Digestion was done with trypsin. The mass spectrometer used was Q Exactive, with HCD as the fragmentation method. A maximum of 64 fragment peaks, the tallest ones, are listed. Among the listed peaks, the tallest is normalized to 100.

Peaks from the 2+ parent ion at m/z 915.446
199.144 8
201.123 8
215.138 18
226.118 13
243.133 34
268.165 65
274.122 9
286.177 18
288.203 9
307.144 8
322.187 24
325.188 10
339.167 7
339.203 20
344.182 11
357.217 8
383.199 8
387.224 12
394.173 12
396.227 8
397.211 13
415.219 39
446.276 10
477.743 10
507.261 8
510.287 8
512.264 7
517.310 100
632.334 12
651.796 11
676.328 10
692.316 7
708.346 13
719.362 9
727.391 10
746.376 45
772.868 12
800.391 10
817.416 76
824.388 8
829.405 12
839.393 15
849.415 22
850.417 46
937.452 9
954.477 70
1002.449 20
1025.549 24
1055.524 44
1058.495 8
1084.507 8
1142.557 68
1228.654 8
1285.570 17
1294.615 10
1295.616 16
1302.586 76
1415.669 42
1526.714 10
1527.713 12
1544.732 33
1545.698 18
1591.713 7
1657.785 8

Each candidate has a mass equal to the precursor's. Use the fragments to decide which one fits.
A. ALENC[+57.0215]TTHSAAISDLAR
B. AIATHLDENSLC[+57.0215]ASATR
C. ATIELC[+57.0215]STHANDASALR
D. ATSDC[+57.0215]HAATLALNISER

ATIELC[+57.0215]STHANDASALR, candidate C.

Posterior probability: 99%
Ion assignments:
* 288.20 = y2
* 446.28 = y4
* 517.31 = y5
* 632.33 = y6
* 746.38 = y7
* 817.42 = y8
* 954.48 = y9
* 477.74 = y9(2+)
* 1055.52 = y10
* 1142.56 = y11
* 1302.59 = y12
* 651.80 = y12(2+)
* 1415.67 = y13
* 708.35 = y13(2+)
* 1544.73 = y14
* 772.87 = y14(2+)
* 1657.79 = y15
* 829.41 = y15(2+)
* 286.18 = b3
* 415.22 = b4
* 1084.51 = b10
* 800.39 = y8-NH3
* 937.45 = y9-NH3
* 1285.57 = y12-NH3
* 1526.71 = y14-H2O
* 268.17 = b3-H2O
* 397.21 = b4-H2O
* 510.29 = b5-H2O
* 387.22 = a4
* 215.14 = internal-TI
* 243.13 = internal-IE
* 274.12 = internal-LC[+57.0215]
* 344.18 = internal-TIE
* 1527.71 = y14-H2O M+1